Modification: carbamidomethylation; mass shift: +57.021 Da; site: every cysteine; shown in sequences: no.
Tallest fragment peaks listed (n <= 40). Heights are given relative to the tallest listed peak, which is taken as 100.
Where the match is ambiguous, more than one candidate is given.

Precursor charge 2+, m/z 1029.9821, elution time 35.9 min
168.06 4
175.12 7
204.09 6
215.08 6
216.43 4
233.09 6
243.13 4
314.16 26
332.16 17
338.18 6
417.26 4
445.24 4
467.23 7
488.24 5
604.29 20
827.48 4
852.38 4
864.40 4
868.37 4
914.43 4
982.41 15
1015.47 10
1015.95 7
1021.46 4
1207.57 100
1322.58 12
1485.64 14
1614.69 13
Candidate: MTVIEYDPKNSQADEYR
Confidence in the match: fairly confident
Formula: C88H135N23O32S; Theoretical neutral mass: 2057.9364 Da; Mass error: +6.4 ppm; Protein match: Nitrogenase iron protein (nifH, Q0RAV4); Position in protein: 267-283; Order not fixed by the main ion series: M1-T2, P8-K9, S11-D14
Fragment annotation:
ion	m/z
y1	175.12
b2-H2O	215.08
b2	233.09
IE internal	243.13
b3-H2O	314.16
b3	332.16
y2	338.18
b4	445.24
y3	467.23
y10^2+	604.29
b7	852.38
y14^2+	864.40
y7	868.37
y8	982.41
parent-NH3^2+	1021.46
y10	1207.57
y11	1322.58
y12	1485.64
y13	1614.69

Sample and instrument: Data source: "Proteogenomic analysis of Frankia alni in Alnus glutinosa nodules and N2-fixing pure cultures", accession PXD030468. The specimen is from Frankia alni. Sample conditions: strain: ACN14a. Digestion was done with trypsin. For these measurements the instrument was Q Exactive HF.